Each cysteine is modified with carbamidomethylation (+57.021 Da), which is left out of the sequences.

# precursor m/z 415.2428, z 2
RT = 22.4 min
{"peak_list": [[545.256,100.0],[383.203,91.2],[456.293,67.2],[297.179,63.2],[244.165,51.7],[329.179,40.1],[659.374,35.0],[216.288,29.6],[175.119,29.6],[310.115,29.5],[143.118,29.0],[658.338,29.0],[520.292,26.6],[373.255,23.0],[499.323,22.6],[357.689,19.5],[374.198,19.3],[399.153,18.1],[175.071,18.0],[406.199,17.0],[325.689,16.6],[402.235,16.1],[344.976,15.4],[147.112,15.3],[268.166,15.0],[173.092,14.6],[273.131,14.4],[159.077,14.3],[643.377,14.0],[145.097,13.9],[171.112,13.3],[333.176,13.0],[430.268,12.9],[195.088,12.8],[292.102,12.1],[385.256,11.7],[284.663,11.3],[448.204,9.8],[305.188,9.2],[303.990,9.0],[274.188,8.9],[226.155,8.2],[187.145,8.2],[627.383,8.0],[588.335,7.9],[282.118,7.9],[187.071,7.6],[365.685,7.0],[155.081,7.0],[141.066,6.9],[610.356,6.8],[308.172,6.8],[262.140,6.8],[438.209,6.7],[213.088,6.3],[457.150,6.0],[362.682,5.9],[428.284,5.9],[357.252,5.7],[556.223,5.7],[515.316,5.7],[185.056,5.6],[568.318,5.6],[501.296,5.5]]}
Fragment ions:
mz,ion
147.112,y1 +K
430.268,y4 +PSV
501.296,y5 +A
588.335,y6 +S
659.374,y7 +A
171.112,b2 +AV
329.179,b4 +AS
143.118,a2
Call: AVASAPSVK (strong, 90%)
Explained intensity: 13%
Species: Bos taurus
Neutral mass: 828.471 Da

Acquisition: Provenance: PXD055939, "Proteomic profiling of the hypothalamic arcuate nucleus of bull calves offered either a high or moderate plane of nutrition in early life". Source species: Bos taurus. Sample details: material: hypothalamic arcuate nucleus. Digestion enzyme: trypsin. The instrument was Q Exactive HF, and the fragmentation method was HCD.